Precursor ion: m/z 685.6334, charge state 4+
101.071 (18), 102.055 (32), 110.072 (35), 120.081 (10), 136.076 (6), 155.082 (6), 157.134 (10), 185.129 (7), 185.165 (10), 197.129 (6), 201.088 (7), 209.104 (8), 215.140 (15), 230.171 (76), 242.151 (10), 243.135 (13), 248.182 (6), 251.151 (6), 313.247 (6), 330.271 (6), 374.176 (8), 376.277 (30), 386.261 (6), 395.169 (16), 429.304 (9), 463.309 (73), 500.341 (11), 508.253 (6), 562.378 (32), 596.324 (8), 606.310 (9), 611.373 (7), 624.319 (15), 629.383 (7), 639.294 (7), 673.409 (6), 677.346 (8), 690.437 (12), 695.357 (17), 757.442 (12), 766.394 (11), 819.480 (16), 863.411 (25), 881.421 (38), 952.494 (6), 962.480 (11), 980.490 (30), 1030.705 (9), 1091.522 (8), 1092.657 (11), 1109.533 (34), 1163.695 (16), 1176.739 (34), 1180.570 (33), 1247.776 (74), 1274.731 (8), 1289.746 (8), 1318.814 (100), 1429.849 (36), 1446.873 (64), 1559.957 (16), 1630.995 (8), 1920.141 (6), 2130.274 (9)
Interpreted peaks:
y1 376.277
y2 463.309
y3 562.378
y4 690.437
y5 819.480
y6 1176.739
y7 1247.776
y8 1318.814
y9 1446.873
y10 1559.957
y11 1630.995
b2 243.135
b3 374.176
b5 624.319
b6 695.357
b7 766.394
b8 881.421
b9 980.490
b10 1109.533
b11 1180.570
y4-NH3 673.409
y9-NH3 1429.849
b5-H2O 606.310
b6-H2O 677.346
b8-H2O 863.411
b9-H2O 962.480
b10-H2O 1091.522
a1 102.055
a2 215.140
a5 596.324
a9 952.494
int. AL-CO 157.134
int. AL 185.129
int. EA 201.088
int. HA 209.104
int. LQ 242.151
int. LH 251.151
int. HAAD 395.169
int. AK[+229.1629] 429.304
int. AAK[+229.1629] 500.341
int. AAK[+229.1629]E 629.383
imm Q 101.071
imm H 110.072
whole tag 230.171
First choice: ELMLHAADVEALQAAK[+229.1629]EQVSK[+229.1629]
Confidence: secure, 99%
Elemental formula: C114[13C]8H205N29[15N]2O37S
Monoisotopic mass: 2738.5042 Da
Bonds covered: 18 of 20
Source protein: Nucleoprotein TPR (TPR, P12270)
Protein positions: 1085-1105
Organism: Homo sapiens
Observed mass: 2738.504 Da

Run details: Biological source: Homo sapiens. Recorded for this sample: strain: iPSC line with NKX2-1 GFP and SFTPC tdTomato reporters; material: iPSC-derived alveolar epithelial type 2 cells; genotype: doxycycline-inducible KRAS G12D in AAVS1; extract: whole proteome; tmt mix: doxycycline vs vehicle. Protease: trypsin. Measured on Q Exactive HF-X. Fragments with a clear isotope pattern were recalculated as singly charged ions.